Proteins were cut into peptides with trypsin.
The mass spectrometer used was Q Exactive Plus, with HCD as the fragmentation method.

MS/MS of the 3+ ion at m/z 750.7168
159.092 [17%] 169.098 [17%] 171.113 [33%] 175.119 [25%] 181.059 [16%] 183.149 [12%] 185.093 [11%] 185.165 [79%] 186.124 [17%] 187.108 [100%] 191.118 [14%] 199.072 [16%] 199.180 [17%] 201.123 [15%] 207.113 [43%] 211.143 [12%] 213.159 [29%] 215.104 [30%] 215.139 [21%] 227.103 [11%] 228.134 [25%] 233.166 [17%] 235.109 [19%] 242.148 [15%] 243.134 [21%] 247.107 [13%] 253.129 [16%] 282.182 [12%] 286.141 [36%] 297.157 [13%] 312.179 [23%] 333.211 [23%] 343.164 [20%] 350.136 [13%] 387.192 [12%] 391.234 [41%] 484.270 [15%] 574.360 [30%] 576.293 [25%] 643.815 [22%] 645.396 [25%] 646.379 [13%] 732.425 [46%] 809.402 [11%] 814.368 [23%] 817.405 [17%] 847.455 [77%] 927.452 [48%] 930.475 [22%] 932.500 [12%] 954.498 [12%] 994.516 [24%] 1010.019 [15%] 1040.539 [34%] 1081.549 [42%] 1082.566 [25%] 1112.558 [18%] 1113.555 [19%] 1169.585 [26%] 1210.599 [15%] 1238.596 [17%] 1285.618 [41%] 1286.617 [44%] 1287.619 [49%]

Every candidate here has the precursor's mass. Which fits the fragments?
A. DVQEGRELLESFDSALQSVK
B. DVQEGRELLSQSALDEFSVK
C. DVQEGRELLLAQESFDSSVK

A, sequence DVQEGRELLESFDSALQSVK. b and y ions with a match: 15 for A, 8 for B and 8 for C.

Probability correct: 99%
Explained peaks:
  333.211 y3
  574.360 y5
  645.396 y6
  732.425 y7
  847.455 y8
  994.516 y9
  1081.549 y10
  1210.599 y11
  954.498 y17++
  215.104 b2
  343.164 b3
  814.368 b7
  927.452 b8
  1040.539 b9
  1169.585 b10
  1010.019 y18-NH3++
  576.293 b10-H2O++
  1238.596 b11-H2O
  187.108 a2
  350.136 internal SFD